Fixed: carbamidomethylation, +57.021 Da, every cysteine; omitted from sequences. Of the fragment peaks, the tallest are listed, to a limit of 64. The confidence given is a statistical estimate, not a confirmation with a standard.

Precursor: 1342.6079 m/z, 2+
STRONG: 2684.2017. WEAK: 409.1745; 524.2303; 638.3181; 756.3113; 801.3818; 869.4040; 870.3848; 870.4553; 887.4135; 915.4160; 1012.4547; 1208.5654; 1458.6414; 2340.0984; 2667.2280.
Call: ENTVTNDLPLEGLEDEDYIDFDK
How sure: 0.60
Other candidates: anything else 0.40
Interpreted peaks: 524.2303 = y4, 756.3113 = b7-H2O, 869.4040 = b8-H2O, 870.3848 = b8-NH3, 887.4135 = b8, 915.4160 = y7, 1458.6414 = y12, 2340.0984 = y20

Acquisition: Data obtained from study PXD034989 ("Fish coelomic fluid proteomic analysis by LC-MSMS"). Cleavage enzyme: trypsin. Acquired on timsTOF Pro.